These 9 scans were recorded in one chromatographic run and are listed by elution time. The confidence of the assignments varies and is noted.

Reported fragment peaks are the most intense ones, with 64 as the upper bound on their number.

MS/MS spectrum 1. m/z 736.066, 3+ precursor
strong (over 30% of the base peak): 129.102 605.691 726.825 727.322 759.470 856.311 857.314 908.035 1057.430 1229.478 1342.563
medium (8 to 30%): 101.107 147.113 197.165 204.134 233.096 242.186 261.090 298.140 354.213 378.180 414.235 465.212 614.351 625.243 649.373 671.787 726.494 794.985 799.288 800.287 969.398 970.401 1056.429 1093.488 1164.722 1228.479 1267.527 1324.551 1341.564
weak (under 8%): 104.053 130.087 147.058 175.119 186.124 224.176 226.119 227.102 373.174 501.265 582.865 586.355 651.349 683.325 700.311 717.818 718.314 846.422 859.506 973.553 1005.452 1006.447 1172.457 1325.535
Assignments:
  175.119 y1
  726.494 y6
  1164.722 y11
  582.865 y11++
  759.470 y14++
  794.985 y15++
  859.506 y16++
  908.035 y17++
  605.691 y17+++
  973.553 y18++
  649.373 y18+++
  261.090 b2
  233.096 a2
  298.140 internal PEA
  354.213 internal PQK
  651.349 internal PEAPQK
  101.107 imm(K)
  104.053 imm(M)
Hits:
- EMMPEAPQKPQAAAPVKVKR [0.90]
Mods: none
Observed mass: 2205.176 Da
Residues whose order the peaks leave open: E1-M2, P7-K9, P10-A14, P15-K19

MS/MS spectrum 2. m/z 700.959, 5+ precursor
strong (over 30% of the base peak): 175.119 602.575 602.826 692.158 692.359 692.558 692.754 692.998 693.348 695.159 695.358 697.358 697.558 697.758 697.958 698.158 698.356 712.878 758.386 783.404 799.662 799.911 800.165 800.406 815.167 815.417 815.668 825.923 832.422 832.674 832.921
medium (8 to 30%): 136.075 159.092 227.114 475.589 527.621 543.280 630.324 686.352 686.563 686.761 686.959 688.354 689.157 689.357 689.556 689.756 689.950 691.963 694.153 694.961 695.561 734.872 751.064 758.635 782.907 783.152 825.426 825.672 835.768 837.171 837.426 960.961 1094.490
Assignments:
  175.119 y1
  227.114 y3++
  695.358 y5
  712.878 y12++
  475.589 y12+++
  527.621 y13+++
  751.064 y19+++
  630.324 b6
  1094.490 b9
  960.961 b16++
  800.406 b20+++
  543.280 y9-NH3++
  697.358 parent-H2O^5
  697.558 parent-NH3^5
  136.075 imm(Y)
  159.092 imm(W)
  697.758 parent-NH3^5 iso1
  697.958 parent-NH3^5 iso2
  698.158 parent-NH3^5 iso3
Hits:
- SREVGTWYDRIQSVNERPPQPPRGELFMR [0.90]
Mods: none
Observed mass: 3499.759 Da
Residues whose order the peaks leave open: S1-T6, W7-D9, I11-E16, P18-Q20, P21-G24, E25-L26, F27-M28

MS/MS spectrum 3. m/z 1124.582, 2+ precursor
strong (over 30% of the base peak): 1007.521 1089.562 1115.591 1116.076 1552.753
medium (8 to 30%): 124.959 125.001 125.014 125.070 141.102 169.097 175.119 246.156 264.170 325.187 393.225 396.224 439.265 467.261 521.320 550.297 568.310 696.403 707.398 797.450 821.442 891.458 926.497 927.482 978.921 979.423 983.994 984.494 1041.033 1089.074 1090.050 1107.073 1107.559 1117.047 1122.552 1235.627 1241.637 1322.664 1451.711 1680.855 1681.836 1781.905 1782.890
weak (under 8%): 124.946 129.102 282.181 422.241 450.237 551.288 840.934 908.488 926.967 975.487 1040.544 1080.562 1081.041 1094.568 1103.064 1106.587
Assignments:
  175.119 y1
  821.442 y6
  1007.521 y7
  1235.627 y9
  1241.637 b11
  926.967 y15-H2O++
  927.482 y15-NH3++
  983.994 y16-NH3++
  1115.591 parent-H2O++
  1116.076 parent-NH3++
  984.494 y16-NH3++ iso1
Hits:
- TYLPQNPKAVEWIQQNYR [0.60]
Observed mass: 2247.149 Da

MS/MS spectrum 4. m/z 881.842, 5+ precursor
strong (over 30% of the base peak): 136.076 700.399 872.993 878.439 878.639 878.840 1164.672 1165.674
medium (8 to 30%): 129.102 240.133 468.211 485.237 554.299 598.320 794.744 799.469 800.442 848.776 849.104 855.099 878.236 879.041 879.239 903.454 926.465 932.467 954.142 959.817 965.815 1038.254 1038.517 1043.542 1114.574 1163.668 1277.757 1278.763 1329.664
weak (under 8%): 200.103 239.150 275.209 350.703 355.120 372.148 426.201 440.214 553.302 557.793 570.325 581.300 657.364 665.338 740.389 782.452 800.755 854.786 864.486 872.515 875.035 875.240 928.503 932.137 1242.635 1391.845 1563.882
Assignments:
  275.209 y2
  700.399 y6
  350.703 y6++
  799.469 y7
  928.503 y8
  1043.542 y9
  1114.574 y10
  557.793 y10++
  1242.635 y12
  1329.664 y13
  665.338 y13++
  129.102 y1-H2O
  782.452 y7-NH3
  239.150 b2-H2O
  240.133 b2-NH3
  657.364 b12-NH3++
  878.236 parent-H2O^5
  878.439 parent-NH3^5
  426.201 internal PVND
  136.076 imm(Y)
  878.639 parent-NH3^5 iso1
  878.840 parent-NH3^5 iso2
  879.041 parent-NH3^5 iso3
Hits:
- QKDGITATFRIVPVSGVEHAEYYYSTYSGAADEVPVNDKK [0.60]
Observed mass: 4404.174 Da
Likely also present: QAGDLLPTVITVYKDK (2+), giving b2 200.103, b5 485.237, y4 553.302, b6 598.320, y10 1163.668

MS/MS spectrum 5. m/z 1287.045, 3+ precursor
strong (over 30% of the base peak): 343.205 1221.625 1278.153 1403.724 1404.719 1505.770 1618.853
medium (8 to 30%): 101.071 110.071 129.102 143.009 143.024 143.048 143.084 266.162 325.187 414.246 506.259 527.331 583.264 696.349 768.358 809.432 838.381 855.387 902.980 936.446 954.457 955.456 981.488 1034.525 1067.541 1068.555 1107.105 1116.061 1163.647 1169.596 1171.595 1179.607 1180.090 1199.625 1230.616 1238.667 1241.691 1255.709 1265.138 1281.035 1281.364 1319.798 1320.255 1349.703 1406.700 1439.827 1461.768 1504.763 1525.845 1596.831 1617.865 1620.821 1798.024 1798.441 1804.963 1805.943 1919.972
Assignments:
  1067.541 y10
  1221.625 y12
  1349.703 y13
  1439.827 y28++
  1525.845 y30++
  266.162 b2
  583.264 b5
  696.349 b6
  809.432 b7
  981.488 b9
  1596.831 b15
  1107.105 b21++
  1163.647 b22++
  1255.709 b24++
  129.102 y1-H2O
  1281.035 parent-H2O+++
  1281.364 parent-NH3+++
  110.071 imm(H)
Hits:
- HKAMDLIGDLTLCGKPILGHVIAIKPGHGPNTELTAK [0.90]
Mods: none
Observed mass: 3858.113 Da
Residues whose order the peaks leave open: H1-K2, A3-D5, G8-D9, L10-K15, P16-V21, A23-I24, P26-G27, H28-K37
Likely also present: ITQYFDSVITPETYEKELAPAR (2+), giving y4 414.246, b4 506.259, y5 527.331, b6 768.358, b7 855.387, b8 954.457, y12 1403.724, y13 1504.763

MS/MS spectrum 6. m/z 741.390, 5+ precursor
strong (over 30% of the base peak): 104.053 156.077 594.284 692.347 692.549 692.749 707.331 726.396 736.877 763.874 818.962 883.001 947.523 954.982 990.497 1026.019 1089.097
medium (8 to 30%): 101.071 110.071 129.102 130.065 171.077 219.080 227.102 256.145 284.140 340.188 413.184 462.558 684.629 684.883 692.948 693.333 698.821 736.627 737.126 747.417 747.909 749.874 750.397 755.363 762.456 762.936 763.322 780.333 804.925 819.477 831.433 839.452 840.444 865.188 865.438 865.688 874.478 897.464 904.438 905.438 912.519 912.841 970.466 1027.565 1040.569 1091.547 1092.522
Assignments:
  156.077 y1
  883.001 y15++
  947.523 y16++
  1040.569 y17++
  1089.097 y18++
  726.396 y18+++
  839.452 y21+++
  594.284 b10++
  707.331 b12++
  763.874 b13++
  905.438 b15++
  698.821 b12-NH3++
  755.363 b13-NH3++
  340.188 internal PEL
  413.184 internal PWE
  101.071 imm(Q)
  110.071 imm(H)
Hits:
- KTTHYGHFTNPELPWEQLDETRLASLKQLLH [0.90]
Mods: none
Observed mass: 3701.914 Da
Residues whose order the peaks leave open: K1-N10, P11-E12, Q17-L30

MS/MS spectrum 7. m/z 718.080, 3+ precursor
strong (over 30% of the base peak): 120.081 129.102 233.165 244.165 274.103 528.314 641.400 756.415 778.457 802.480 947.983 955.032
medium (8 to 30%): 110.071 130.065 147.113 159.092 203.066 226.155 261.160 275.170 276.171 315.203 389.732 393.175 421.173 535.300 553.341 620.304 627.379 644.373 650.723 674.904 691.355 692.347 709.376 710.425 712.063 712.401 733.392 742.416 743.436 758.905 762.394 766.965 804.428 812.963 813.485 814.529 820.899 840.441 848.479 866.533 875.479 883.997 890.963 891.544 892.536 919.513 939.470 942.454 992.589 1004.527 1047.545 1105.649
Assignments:
  147.113 y1
  244.165 y2
  315.203 y3
  528.314 y6
  641.400 y7
  778.457 y8
  389.732 y8++
  891.544 y9
  992.589 y10
  553.341 y11++
  674.904 y13++
  710.425 y14++
  766.965 y15++
  802.480 y16++
  866.533 y17++
  650.723 y19+++
  203.066 b2
  274.103 b3
  421.173 b4
  620.304 b6
  733.392 b7
  804.428 b8
  1047.545 b10
  756.415 b14++
  812.963 b15++
  848.479 b16++
  883.997 b17++
  919.513 b18++
  955.032 b19++
  129.102 y1-H2O
  226.155 y2-H2O
  875.479 b17-NH3++
  393.175 a4
  712.401 parent-NH3+++
  276.171 internal FK
  110.071 imm(H)
  120.081 imm(F)
Hits:
- SDAFKALAKDLTLHIAAAAPK [0.99]
Mods: none
Observed mass: 2151.218 Da
Residues whose order the peaks leave open: S1-D2, K9-D10

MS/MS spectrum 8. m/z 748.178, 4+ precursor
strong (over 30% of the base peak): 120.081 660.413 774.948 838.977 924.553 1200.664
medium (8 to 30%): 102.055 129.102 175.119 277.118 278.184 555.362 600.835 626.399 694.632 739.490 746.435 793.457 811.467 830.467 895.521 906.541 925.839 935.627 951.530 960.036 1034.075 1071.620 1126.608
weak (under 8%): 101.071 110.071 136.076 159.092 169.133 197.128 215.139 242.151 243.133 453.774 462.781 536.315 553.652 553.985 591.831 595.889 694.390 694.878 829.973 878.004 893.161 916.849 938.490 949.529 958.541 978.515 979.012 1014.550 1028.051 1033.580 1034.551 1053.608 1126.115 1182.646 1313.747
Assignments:
  175.119 y1
  555.362 y5
  278.184 y5++
  626.399 y6
  739.490 y7
  595.889 y11++
  660.413 y12++
  746.435 y14++
  774.948 y15++
  838.977 y16++
  895.521 y17++
  960.036 y18++
  1033.580 y19++
  243.133 b2
  811.467 b7
  924.553 b8
  462.781 b8++
  1071.620 b9
  536.315 b9++
  1200.664 b10
  600.835 b10++
  1313.747 b11
  978.515 b17++
  1028.051 b18++
  1126.115 b20++
  1182.646 b21++
  829.973 y16-H2O++
  830.467 y16-NH3++
  951.530 y18-NH3++
  793.457 b7-H2O
  906.541 b8-H2O
  453.774 b8-H2O++
  1053.608 b9-H2O
  591.831 b10-H2O++
  102.055 a1
  215.139 a2
  169.133 internal VP-CO
  197.128 internal VP
  242.151 internal LQ
  277.118 internal FE
  101.071 imm(Q)
  120.081 imm(F)
  979.012 b17++ iso1
  1034.075 y19++ iso1
  1126.608 b20++ iso1
Hits:
- ELLRTPTLFELQGGDERVPVIAPAVIR [0.99]
Mods: none
Observed mass: 2988.683 Da
Residues whose order the peaks leave open: E1-L2, L3-T7, G14-D15, P19-V20, P23-I26

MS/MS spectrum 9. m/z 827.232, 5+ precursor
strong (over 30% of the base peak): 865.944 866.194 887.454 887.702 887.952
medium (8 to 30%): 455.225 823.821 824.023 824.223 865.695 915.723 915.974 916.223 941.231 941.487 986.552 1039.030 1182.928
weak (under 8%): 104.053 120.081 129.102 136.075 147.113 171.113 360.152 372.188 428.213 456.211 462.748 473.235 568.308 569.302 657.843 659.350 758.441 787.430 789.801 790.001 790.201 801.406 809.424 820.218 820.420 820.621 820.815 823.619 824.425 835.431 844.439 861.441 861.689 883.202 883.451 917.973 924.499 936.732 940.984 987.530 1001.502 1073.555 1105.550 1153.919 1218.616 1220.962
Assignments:
  147.113 y1
  787.430 y7
  462.748 y8++
  657.843 y11++
  1153.919 y30+++
  1182.928 y31+++
  171.113 b2
  372.188 b4
  473.235 b5
  129.102 y1-H2O
  940.984 y16-H2O++
  455.225 b5-H2O
  456.211 b5-NH3
  568.308 b6-H2O
  823.619 parent-H2O^5
  823.821 parent-NH3^5
  120.081 imm(F)
  136.075 imm(Y)
  824.023 parent-NH3^5 iso1
  824.223 parent-NH3^5 iso2
  824.425 parent-NH3^5 iso3
Hits:
- LGSNTISPEGETIRTFVGNFIARELDNYLHKNPETAK [0.90]
Mods: none
Observed mass: 4131.124 Da
Residues whose order the peaks leave open: L1-G2, S3-N4, P8-D26, N27-L29, K31-A36

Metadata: The sample analysed here came from Akkermansia muciniphila ATCC BAA-835. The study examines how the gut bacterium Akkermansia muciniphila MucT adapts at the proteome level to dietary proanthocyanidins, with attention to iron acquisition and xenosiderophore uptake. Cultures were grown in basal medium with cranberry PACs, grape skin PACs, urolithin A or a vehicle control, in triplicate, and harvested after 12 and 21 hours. Sample conditions: strain: MucT (ATCC BAA-835); material: cells; medium: basal medium; treatment: vehicle control; time: 12 h. Cleaved with trypsin. Spectra from Orbitrap Exploris 480, fragmentation method HCD.